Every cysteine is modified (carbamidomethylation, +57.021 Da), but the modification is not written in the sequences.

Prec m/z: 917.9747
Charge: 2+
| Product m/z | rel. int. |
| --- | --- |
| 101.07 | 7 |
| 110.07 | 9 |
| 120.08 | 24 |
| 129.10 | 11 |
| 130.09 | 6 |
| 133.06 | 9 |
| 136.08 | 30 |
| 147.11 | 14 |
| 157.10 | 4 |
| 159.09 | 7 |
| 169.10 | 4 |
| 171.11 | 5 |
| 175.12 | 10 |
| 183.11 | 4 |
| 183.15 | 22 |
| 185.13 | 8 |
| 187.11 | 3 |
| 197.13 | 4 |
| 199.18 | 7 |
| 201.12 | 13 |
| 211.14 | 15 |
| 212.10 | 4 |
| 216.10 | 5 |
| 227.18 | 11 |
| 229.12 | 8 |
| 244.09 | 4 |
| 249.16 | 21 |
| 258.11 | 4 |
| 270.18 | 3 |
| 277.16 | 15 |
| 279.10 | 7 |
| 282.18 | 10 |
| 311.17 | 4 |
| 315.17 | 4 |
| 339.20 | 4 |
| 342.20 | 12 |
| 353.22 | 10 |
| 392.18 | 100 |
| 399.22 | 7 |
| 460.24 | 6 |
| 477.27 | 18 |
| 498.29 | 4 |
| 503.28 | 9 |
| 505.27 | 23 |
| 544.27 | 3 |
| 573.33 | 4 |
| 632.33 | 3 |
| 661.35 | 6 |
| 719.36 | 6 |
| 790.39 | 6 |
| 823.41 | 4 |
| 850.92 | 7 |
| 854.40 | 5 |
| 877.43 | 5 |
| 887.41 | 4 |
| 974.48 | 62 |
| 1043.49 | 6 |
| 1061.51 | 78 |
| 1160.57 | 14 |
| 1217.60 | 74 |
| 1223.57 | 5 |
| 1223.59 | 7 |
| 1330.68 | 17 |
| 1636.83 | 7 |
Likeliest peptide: LYDLLGVSPSASENELK (confidence 50%) / LYDILGVSPSASENELK (confidence 50%)
Mass alone cannot separate the I and L versions.
Fragment ions under the best match:
- 129.10: y1-H2O
- 130.09: y1-NH3
- 136.08: Imm-Y
- 147.11: y1
- 157.10: GV internal
- 169.10: VS-H2O internal
- 171.11: LG internal
- 187.11: VS internal
- 199.18: LL-CO internal
- 201.12: DL-CO internal
- 216.10: EN-CO internal
- 227.18: LL internal
- 229.12: DL internal
- 244.09: EN internal
- 249.16: a2
- 270.18: LGV internal
- 277.16: b2
- 279.10: YD internal
- 342.20: DLL internal
- 392.18: b3
- 399.22: DLLG internal
- 477.27: a4
- 503.28: y4
- 505.27: b4
- 632.33: y5
- 719.36: y6
- 790.39: y7
- 877.43: y8
- 974.48: y9
- 1043.49: y10-H2O
- 1061.51: y10
- 1160.57: y11
- 1217.60: y12
- 1330.68: y13

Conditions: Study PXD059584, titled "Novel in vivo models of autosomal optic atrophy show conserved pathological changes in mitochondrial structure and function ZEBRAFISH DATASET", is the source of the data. Species of origin: Danio rerio. Sample conditions: material: larval heads. Proteolysis was carried out with trypsin. The instrument used was Q Exactive. Fragment peaks have been charge-reduced to 1+ wherever their charge could be determined.